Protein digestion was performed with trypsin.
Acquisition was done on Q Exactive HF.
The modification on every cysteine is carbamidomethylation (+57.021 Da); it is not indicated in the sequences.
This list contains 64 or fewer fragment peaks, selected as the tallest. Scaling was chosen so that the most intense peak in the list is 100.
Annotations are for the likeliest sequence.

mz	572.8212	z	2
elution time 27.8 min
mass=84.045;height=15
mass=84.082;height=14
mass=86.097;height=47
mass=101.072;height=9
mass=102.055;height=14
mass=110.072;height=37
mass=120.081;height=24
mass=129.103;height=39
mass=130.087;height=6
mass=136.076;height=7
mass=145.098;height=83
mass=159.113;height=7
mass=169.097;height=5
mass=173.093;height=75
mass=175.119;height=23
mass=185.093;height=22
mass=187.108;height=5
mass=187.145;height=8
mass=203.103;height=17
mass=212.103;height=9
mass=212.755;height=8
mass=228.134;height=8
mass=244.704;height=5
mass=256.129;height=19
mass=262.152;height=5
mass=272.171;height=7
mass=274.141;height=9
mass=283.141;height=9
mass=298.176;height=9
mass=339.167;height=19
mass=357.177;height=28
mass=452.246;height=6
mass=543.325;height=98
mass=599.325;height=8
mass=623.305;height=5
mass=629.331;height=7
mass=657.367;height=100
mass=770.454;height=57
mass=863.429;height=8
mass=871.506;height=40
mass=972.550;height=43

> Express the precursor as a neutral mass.
A neutral mass of 1143.628 Da follows from (m/z − 1.00728) × 2.

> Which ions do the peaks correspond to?
175.119 is y1 | 262.152 is y2 | 543.325 is y5 | 657.367 is y6 | 770.454 is y7 | 871.506 is y8 | 972.550 is y9 | 173.093 is b2 | 274.141 is b3 | 256.129 is b3-H2O | 357.177 is b4-H2O | 145.098 is a2 | 169.097 is int PA | 185.093 is int TT-H2O | 203.103 is int TT | 212.103 is int NP | 228.134 is int IN | 283.141 is int NPA | 86.097 is imm. L/I

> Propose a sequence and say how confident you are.
TATTINPALSR (99%)

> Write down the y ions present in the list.
y1, y2, y5, y6, y7, y8 and y9.

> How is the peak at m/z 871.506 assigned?
The peak at m/z 871.506 is y8: the last 8 residues (TINPALSR), charge 1+.

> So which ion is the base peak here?
The ion y6 gives the peak at m/z 657.367; it corresponds to the last 6 residues (NPALSR), charge 1+.

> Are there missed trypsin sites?
Zero missed sites.